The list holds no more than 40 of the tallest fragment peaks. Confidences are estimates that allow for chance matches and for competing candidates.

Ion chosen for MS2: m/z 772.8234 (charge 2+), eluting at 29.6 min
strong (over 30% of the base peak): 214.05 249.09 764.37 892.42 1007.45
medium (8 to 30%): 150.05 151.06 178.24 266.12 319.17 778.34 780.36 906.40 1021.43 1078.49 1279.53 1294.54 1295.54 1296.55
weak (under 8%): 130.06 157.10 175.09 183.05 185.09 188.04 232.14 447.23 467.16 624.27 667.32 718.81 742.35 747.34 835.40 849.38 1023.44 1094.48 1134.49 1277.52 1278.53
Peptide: TM(+15.99)W(+31.99)ADGAPGYQSGR
Estimated confidence: 0.90
Elemental formula: C64H93N19O24S
Calculated mass: 1543.6362 Da
Bonds covered: 10 of 13
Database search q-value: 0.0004
Observed mass: 1543.632 Da
Residues whose order the peaks leave open: T1-M2, G9-Y10, G13-R14
Labelled peaks:
232.14	y(2)
319.17	y(3)
447.23	y(4)
667.32	y(6)
764.37	y(7)
835.40	y(8)
892.42	y(9)
1007.45	y(10)
1078.49	y(11)
1296.55	y(12)
249.09	b(2)
467.16	b(3)
747.34	y(7)-17
1279.53	y(12)-17
185.09	b(2)-64

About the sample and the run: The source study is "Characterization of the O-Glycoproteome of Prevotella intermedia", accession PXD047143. The sample under study is from Prevotella intermedia ATCC 25611 = DSM 20706. Recorded for this sample: strain: ATCC 25611. enzyme=trypsin. Instrument used: Orbitrap Fusion Lumos.